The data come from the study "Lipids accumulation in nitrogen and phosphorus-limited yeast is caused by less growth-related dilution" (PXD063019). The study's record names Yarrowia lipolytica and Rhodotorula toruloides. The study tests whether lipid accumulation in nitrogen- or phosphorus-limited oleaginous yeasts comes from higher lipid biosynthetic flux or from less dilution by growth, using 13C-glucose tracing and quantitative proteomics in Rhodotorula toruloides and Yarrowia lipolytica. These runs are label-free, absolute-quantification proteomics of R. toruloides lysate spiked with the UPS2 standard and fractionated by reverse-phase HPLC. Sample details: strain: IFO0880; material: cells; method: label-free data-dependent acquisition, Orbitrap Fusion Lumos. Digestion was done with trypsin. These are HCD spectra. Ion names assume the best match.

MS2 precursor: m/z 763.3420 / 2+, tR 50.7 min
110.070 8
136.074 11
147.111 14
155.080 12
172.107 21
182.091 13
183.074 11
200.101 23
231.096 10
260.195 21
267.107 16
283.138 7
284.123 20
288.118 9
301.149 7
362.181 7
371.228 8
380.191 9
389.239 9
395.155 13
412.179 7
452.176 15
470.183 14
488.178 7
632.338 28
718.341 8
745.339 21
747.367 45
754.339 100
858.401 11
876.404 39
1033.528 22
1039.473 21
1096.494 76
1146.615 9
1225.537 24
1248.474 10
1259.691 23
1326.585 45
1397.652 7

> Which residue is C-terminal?
It is lysine (K).

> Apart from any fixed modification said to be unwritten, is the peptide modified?
No.

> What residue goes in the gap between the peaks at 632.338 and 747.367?
Observed 115.029, residue mass 115.027, matched to aspartate (D).

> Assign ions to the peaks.
  147.111 y1
  260.195 y2
  389.239 y3
  632.338 y5
  747.367 y6
  876.404 y7
  1039.473 y8
  1096.494 y9
  1225.537 y10
  1326.585 y11
  200.101 b2
  301.149 b3
  371.228 y3-H2O
  858.401 y7-H2O
  182.091 b2-H2O
  183.074 b2-NH3
  283.138 b3-H2O
  284.123 b3-NH3
  412.179 b4-H2O
  470.183 b5-NH3
  1248.474 b11-H2O
  172.107 a2
  754.339 precursor-H2O^2+
  231.096 int. TE
  288.118 int. TEG
  488.178 int. EDGW
  136.074 Y immonium

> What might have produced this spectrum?
QATEGYEDGWELK
How sure: 0.99
Probable second peptide in the scan: HELISAQSDLSGLR (2+), giving b2 267.107, b3 380.191, y10 1033.528, y11 1146.615, y12 1259.691